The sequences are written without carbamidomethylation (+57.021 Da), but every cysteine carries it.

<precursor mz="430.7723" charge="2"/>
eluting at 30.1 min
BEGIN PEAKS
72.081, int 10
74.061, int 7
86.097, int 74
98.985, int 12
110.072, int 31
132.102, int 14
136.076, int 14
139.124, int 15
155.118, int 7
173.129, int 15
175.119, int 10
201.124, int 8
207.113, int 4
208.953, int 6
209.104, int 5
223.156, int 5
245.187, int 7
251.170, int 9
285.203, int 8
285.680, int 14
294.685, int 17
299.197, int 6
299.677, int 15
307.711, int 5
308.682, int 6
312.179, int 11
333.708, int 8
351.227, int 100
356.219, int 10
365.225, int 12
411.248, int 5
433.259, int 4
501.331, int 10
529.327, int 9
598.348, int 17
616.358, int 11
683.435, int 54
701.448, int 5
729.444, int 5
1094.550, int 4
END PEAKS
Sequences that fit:
* RKPFSIL (confidence 95%)
Elemental formula: C41H69N11O9
Monoisotopic mass: 859.5280 Da
Precursor mass error: +2.4 ppm
Bonds covered: 4 of 6
Taxon: Sordaria macrospora
Observed mass: 859.530 Da
Peptide ends: one end was not made by the enzyme
Residues the ladder does not order: R1-K2, P3-F4
Explained peaks:
| m/z | ion |
|---|---|
| 132.102 | y1 |
| 245.187 | y2 |
| 285.203 | b2 |
| 529.327 | b4 |
| 616.358 | b5 |
| 308.682 | b5^2 |
| 729.444 | b6 |
| 365.225 | b6^2 |
| 598.348 | b5-18 |
| 299.677 | b5-18^2 |
| 356.219 | b6-18^2 |
| 501.331 | a4 |
| 701.448 | a6 |
| 86.097 | imm L/I |

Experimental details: Sample from Sordaria macrospora. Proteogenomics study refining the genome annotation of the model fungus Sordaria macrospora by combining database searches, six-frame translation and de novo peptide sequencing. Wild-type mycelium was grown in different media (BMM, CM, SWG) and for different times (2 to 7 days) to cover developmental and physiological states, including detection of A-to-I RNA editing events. Sample details: strain: R19027 (wild type); genotype: wild type; genome: PRJNA391581; material: mycelium; time: 7 days; medium: BMM liquid medium; method: trypsin digestion, pH 8. The protease here was trypsin.